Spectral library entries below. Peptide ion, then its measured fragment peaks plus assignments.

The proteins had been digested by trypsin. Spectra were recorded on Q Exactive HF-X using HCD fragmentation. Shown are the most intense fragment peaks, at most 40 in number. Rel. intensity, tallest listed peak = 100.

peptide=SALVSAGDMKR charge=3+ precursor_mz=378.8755
110.073 13
120.083 12
129.104 36
131.084 100 a_2
136.078 38
147.115 14
157.136 12
159.079 44 b_2
175.122 24 y_1
185.168 64 LV-CO internal
186.126 9
187.111 9 VS internal
197.131 29
213.163 18 LV internal
215.148 28
249.102 10
249.164 9
264.164 11
267.112 11
272.165 11 b_3
283.180 16
303.659 11 y_5++
315.182 20
321.678 8
332.233 9
339.176 17 y_6++
351.208 9
382.695 52 y_7++
410.209 22
428.221 13
429.288 73
432.230 24 y_8++
434.261 18 y_3
500.326 22
525.276 8
606.312 33 y_5
620.350 15
677.349 21 y_6
711.462 18
764.383 71 y_7
Posterior probability: 0.99